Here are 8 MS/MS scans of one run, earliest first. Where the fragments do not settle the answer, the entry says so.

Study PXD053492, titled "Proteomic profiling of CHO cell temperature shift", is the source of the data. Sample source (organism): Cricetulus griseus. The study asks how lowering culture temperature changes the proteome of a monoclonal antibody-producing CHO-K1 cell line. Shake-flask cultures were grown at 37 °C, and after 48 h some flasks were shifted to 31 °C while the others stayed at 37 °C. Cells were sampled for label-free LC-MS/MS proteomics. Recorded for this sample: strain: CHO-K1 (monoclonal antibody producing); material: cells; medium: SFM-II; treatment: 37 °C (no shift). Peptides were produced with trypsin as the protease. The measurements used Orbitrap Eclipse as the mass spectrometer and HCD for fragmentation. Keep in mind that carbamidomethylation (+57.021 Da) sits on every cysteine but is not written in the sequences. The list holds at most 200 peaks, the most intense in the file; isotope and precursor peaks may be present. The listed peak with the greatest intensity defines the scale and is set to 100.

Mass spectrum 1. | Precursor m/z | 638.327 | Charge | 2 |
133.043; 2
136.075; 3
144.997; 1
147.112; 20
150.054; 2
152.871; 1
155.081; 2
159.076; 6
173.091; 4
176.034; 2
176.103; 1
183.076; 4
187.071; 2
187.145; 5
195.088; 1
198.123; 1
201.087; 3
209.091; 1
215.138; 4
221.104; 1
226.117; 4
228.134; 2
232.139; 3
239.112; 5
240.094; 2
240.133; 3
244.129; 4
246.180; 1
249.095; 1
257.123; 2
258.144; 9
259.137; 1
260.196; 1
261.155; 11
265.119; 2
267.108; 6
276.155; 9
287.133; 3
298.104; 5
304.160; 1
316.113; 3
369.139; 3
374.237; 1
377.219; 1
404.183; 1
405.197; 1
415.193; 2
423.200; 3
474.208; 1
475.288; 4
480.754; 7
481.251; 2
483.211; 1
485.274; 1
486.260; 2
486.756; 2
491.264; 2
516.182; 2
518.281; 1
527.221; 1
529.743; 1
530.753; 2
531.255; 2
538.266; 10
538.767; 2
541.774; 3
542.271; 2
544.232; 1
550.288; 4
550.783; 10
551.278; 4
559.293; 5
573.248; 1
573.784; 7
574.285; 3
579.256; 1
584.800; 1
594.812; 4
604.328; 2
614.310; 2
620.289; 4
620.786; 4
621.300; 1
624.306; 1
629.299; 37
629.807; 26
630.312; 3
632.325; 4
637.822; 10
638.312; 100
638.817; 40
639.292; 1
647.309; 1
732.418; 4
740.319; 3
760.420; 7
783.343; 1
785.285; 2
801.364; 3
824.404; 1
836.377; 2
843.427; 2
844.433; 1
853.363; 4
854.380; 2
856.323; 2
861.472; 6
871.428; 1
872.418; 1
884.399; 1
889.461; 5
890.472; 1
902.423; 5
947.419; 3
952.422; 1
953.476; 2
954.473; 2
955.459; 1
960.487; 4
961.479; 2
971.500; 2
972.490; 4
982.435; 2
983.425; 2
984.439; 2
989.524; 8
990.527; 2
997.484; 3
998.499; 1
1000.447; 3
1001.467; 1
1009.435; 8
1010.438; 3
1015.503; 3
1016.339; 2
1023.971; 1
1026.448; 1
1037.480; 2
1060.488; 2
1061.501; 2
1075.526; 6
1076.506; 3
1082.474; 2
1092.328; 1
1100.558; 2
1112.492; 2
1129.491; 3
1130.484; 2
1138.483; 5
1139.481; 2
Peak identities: 147.112 y1, 261.155 y2, 550.783 y9-NH3^2, 989.524 y8, 159.076 b2, 861.472 y7, 902.423 b8, 559.293 y9^2, 732.418 y6, 594.812 y10^2, 972.490 y8-NH3, 550.288 y9-H2O^2, 475.288 y4, 244.129 y2-NH3, 997.484 b9-H2O, 1015.503 b9, 287.133 b3, 801.364 b7, 415.193 b4, 604.328 y5, 1100.558 y9-NH3, 971.500 y8-H2O, 990.527 y8 M+1, 486.756 y8-NH3^2, 486.260 y8-H2O^2, 544.232 b5, 884.399 b8-H2O, 374.237 y3, 259.137 a3
Candidates:
#1 SAQQEKETINK: very strong, 99%
Bond coverage: 10 of 10

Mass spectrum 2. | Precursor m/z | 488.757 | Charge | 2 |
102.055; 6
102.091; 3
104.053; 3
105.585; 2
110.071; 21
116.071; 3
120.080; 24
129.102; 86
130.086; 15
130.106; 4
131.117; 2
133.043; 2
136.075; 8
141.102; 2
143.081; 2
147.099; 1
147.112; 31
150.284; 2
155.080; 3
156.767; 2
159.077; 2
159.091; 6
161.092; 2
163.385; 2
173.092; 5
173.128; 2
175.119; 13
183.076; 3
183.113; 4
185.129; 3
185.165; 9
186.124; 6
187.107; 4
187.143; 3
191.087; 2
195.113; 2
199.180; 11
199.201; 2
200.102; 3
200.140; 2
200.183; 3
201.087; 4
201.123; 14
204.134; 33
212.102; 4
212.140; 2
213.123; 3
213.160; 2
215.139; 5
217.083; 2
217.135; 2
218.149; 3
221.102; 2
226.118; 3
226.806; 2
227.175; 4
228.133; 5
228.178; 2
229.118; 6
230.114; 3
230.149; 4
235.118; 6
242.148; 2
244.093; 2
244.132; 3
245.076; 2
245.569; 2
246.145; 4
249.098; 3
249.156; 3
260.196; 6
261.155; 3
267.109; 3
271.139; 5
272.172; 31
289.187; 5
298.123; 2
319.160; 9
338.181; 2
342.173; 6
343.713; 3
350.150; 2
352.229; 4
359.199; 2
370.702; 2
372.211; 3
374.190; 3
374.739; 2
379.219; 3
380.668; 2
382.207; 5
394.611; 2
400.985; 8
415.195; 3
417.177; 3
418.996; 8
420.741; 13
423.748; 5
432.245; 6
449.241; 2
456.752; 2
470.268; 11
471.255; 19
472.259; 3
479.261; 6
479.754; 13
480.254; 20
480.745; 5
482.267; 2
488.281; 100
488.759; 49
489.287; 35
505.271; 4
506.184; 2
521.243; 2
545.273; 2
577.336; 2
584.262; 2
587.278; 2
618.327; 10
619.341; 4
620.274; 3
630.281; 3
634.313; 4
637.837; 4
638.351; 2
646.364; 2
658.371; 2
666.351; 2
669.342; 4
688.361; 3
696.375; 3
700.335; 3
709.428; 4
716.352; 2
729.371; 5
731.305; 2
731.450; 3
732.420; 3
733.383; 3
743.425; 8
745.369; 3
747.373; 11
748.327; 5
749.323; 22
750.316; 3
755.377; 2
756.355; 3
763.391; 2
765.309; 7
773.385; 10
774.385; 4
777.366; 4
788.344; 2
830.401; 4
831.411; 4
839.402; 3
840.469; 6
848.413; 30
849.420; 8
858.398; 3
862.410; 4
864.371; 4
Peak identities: 129.102 y1-H2O, 488.759 precursor^2, 204.134 y2, 147.112 y1, 848.413 y7, 130.086 y1-NH3, 479.754 precursor-H2O^2, 747.373 y6, 773.385 b6, 618.327 y5, 319.160 y3, 849.420 y7 M+1, 432.245 y4, 159.091 W immonium, 102.055 E immonium, 186.124 y2-H2O, 774.385 b6 M+1, 831.411 b7 M+1, 830.401 b7, 230.149 b2, 187.107 y2-NH3, 130.106 y1-H2O M+1, 213.123 b2-NH3, 415.195 internal WLD, 417.177 internal TEW, 756.355 b6-NH3, 374.190 y6^2, 755.377 b6-H2O, 212.140 b2-H2O, 545.273 b4
Candidates:
#1 KTEWLDGK: very strong, 99%
Bond coverage: 7 of 7

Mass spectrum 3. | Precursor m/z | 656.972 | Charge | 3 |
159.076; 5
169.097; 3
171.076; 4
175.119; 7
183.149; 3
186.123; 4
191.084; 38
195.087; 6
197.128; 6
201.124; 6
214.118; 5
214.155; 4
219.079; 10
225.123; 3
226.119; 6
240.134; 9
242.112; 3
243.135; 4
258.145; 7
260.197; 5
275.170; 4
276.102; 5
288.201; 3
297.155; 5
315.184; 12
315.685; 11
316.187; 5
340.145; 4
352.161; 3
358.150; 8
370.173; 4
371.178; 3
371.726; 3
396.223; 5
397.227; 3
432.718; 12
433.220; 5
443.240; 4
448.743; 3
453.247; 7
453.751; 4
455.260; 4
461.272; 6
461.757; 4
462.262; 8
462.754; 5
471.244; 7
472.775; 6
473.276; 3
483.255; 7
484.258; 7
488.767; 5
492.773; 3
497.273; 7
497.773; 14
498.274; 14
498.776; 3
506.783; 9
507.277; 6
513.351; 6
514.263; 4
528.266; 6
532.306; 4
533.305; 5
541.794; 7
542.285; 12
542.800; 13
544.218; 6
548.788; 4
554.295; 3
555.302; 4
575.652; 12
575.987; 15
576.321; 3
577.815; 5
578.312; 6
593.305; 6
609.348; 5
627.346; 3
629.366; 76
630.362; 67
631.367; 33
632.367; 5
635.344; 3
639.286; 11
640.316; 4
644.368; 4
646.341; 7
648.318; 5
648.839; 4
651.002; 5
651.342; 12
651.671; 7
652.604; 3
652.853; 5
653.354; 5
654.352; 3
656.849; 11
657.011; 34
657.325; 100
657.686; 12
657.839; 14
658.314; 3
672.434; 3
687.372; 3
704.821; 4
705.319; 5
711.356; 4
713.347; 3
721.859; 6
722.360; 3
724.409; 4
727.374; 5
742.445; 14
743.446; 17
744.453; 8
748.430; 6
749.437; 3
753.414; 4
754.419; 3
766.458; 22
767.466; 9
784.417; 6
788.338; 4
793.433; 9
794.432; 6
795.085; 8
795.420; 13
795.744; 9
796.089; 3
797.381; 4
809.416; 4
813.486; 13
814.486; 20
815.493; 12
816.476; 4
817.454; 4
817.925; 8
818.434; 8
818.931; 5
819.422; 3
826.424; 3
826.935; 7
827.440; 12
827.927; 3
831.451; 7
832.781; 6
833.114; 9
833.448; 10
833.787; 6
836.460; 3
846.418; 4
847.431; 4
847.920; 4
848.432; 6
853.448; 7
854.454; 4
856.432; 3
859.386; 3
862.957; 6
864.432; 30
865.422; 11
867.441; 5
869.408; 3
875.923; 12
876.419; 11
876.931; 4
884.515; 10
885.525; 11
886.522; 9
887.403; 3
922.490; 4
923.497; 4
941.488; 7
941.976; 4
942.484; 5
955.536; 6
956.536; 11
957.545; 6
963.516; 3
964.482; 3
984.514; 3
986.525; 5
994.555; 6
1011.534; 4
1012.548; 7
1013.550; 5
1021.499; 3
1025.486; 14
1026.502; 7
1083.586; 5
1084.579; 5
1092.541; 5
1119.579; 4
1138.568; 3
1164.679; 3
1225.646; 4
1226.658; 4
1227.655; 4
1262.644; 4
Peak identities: 191.084 a2, 864.432 y7, 766.458 y7-H3PO4, 827.440 y17-H3PO4^2 M+1, 875.923 y17^2, 432.718 y7^2, 876.419 y17^2 M+1, 219.079 b2, 767.466 y7-H3PO4 M+1, 826.935 y17-H3PO4^2, 513.351 y4, 994.555 y9-H3PO4, 276.102 b3, 1092.541 y9, 433.220 y7^2 M+1, 1262.644 y11, 846.418 y7-H2O, 1164.679 y11-H3PO4
Candidates:
#1 SMGTGDSAGLEVPSS[+79.9663]PLRK: weak, 60%
#2 SMGTGDSAGLEVPS[+79.9663]SPLRK: very weak, 5%
These differ only in where the modification sits.

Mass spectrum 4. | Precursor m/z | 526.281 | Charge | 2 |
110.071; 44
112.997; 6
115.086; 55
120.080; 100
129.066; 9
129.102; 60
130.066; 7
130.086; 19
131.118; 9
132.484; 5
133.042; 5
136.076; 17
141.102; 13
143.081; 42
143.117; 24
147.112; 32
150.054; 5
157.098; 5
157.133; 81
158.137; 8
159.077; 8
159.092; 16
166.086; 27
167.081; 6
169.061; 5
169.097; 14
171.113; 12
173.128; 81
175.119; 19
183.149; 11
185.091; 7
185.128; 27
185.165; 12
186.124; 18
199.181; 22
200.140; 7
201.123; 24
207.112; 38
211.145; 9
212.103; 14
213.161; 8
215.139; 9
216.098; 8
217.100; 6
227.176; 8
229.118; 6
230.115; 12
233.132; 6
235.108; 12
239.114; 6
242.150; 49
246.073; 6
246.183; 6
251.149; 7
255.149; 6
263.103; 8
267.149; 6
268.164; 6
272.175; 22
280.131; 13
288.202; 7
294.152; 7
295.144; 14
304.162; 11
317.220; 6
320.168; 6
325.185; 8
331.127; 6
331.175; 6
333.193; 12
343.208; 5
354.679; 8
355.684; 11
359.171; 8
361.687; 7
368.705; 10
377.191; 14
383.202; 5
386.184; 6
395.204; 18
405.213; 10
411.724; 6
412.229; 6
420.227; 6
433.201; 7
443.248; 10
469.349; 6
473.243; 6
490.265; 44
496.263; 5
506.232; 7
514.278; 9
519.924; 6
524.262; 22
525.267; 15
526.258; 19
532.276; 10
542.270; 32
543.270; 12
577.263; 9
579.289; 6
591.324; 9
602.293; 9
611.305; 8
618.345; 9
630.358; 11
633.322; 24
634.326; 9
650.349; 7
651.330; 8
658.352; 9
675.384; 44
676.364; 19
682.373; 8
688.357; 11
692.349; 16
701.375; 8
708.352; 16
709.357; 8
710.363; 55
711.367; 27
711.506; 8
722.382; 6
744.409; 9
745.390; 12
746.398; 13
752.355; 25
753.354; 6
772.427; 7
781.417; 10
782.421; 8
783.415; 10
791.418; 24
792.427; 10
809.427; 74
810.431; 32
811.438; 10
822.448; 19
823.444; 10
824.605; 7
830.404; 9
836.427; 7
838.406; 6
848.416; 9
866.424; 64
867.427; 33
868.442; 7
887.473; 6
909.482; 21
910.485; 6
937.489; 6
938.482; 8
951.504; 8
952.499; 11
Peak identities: 120.080 F immonium, 115.086 a2, 675.384 y6, 490.265 y4, 143.081 b2, 166.086 y1, 909.482 y8, 822.448 y7, 212.103 b3-H2O, 280.131 y2, 230.115 b3, 333.193 internal FGK, 823.444 y7 M+1, 658.352 y6-NH3, 263.103 y2-NH3, 359.171 b4-H2O, 325.185 internal PIN, 772.427 b8, 411.724 y7^2, 473.243 y4-NH3, 910.485 y8 M+1, 420.227 internal SFGK, 412.229 y7^2 M+1
Candidates:
#1 AASFGKPINF: very strong, 99%
Bond coverage: 6 of 9

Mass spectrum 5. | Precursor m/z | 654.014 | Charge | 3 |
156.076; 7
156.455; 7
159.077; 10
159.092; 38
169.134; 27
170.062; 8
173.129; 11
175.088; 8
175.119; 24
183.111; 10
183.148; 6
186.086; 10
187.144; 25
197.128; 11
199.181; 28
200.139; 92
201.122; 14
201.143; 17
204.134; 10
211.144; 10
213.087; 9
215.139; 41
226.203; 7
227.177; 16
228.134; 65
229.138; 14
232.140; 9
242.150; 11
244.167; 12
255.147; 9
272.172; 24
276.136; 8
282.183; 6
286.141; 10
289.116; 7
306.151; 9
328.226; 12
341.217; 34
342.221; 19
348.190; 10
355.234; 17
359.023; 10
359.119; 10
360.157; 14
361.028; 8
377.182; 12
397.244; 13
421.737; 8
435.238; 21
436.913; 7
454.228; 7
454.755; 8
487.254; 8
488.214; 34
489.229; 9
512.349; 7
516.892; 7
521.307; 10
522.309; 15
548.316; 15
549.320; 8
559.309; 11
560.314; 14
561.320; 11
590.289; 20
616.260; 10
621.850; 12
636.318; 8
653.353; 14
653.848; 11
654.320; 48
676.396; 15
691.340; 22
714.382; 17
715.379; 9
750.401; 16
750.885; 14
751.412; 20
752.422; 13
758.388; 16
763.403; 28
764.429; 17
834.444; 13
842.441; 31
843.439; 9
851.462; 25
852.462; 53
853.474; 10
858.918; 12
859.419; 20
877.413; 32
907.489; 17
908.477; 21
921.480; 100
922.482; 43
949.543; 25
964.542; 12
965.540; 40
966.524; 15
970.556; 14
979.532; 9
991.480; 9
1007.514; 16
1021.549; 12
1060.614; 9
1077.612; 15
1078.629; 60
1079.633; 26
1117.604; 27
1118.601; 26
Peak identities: 921.480 y8, 922.482 y8 M+1, 488.214 internal QPDF, 842.441 b7, 763.403 y6, 199.181 a2, 1117.604 y10, 1118.601 y10 M+1, 175.119 y1, 272.172 y2, 435.238 y3, 714.382 b6, 355.234 b3, 227.177 b2, 548.316 y4, 360.157 internal PDF, 834.444 y7, 1021.549 b9-NH3, 559.309 y10^2, 843.439 b7 M+1, 715.379 b6 M+1, 255.147 y2-NH3, 549.320 y4 M+1, 454.228 internal LQPD
Candidates:
#1 LLQPDFQPVSASQLYPR at M+1: very strong, 99%
Bond coverage: 11 of 16

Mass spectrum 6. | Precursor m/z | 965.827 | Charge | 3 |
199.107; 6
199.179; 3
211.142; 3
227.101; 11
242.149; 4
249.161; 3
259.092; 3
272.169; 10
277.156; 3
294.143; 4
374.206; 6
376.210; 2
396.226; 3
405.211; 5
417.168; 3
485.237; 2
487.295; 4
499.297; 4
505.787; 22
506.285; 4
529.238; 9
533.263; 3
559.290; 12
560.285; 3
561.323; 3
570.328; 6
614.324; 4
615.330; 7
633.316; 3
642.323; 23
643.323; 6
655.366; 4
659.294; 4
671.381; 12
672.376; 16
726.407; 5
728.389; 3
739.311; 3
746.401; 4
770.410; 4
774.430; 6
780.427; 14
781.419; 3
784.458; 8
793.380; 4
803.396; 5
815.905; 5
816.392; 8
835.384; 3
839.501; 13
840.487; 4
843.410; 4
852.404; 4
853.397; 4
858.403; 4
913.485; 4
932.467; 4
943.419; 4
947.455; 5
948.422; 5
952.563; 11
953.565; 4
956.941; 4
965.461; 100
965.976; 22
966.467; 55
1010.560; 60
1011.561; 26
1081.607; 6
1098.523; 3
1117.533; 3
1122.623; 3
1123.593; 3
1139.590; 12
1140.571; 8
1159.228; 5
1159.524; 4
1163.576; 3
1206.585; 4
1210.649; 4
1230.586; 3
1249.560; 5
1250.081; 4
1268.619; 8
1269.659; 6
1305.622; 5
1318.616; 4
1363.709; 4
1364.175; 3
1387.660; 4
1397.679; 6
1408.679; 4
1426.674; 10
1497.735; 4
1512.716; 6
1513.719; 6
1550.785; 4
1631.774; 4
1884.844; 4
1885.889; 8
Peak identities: 1010.560 y9, 1011.561 y9 M+1, 505.787 y9^2, 839.501 b8, 671.381 y6, 1139.590 y10, 952.563 b9, 272.169 y2, 1268.619 y11, 784.458 y7, 570.328 y5, 1512.716 y13, 1081.607 b10, 1397.679 y12, 1513.719 y13 M+1, 726.407 b7, 953.565 b9 M+1, 1210.649 b11, 655.366 b6, 499.297 y4, 506.285 y9^2 M+1, 913.485 y8, 1318.616 y24-NH3^2, 277.156 y5-NH3^2
Candidates:
#1 IKQADVALLEETADEEEPELTANLPR at M+1: very strong, 99%
Bond coverage: 17 of 25

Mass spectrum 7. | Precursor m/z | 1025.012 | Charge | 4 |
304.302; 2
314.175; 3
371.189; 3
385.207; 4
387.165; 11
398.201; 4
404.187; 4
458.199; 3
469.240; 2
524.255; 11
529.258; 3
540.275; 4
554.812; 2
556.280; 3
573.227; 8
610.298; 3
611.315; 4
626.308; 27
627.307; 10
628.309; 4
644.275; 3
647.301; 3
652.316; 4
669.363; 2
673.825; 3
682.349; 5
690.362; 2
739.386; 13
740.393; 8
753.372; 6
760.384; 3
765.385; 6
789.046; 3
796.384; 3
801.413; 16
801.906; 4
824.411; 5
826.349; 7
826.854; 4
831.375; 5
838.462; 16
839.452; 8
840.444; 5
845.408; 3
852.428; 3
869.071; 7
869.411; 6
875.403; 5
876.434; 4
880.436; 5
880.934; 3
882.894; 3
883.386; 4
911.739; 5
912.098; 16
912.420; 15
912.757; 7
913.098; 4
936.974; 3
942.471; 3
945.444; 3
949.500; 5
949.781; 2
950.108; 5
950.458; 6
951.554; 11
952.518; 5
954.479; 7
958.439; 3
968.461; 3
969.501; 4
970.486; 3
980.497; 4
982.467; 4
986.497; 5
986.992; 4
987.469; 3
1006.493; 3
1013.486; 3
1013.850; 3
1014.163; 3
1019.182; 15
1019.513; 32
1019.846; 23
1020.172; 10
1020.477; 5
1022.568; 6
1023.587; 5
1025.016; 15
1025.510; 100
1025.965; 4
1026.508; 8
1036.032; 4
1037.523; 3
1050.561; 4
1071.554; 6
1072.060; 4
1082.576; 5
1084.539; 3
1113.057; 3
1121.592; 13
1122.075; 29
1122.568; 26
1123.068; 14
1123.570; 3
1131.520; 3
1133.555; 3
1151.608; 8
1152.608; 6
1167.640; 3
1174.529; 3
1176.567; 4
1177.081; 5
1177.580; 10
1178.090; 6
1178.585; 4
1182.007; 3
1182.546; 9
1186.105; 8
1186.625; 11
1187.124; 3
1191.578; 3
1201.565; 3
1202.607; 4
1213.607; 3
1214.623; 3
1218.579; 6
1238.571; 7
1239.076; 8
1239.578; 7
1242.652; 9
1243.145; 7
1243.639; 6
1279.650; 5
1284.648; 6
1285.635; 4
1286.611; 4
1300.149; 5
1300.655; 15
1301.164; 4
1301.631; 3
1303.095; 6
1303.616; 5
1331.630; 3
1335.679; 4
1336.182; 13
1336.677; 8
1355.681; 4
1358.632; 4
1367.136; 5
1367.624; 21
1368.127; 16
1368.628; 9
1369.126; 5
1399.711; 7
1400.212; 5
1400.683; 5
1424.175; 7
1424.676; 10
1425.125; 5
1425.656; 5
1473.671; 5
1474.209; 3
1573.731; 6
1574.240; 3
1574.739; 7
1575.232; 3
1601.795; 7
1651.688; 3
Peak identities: 626.308 y5, 838.462 y7, 739.386 y6, 951.554 y8, 627.307 y5 M+1, 1239.076 b22^2 M+1, 1151.608 y10, 740.393 y6 M+1, 1238.571 b22^2, 1239.578 b22^2 M+2, 826.349 b14^2, 1152.608 y10 M+1, 1022.568 y9, 831.375 b7, 1367.136 b24^2, 1358.632 b24-NH3^2, 826.854 b14^2 M+1, 628.309 y5 M+2, 982.467 b26^3, 1651.688 b14, 882.894 b15^2, 529.258 y4
Candidates:
#1 AMEVDERPTEQYSDIGGLDKQIQELVEAIVLPMNHK at M+1: weak, 50%
#2 AMEVDERPTEQYSDIGGLDKQ[+0.9840]IQELVEAIVLPMNHK: very weak, 25%
#3 AMEVDERPTEQYSDIGGLDKQIQ[+0.9840]ELVEAIVLPMNHK: very weak, 15%
Protein's organism: Cricetulus griseus

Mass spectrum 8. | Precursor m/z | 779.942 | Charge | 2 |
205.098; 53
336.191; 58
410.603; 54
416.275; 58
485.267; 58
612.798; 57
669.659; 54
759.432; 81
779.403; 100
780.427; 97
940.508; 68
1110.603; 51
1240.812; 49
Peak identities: 940.508 b9, 485.267 b5, 336.191 y3, 1110.603 b11
Candidates:
#1 VSALNVLQDLGLFGL: strong, 85%
Bond coverage: 4 of 14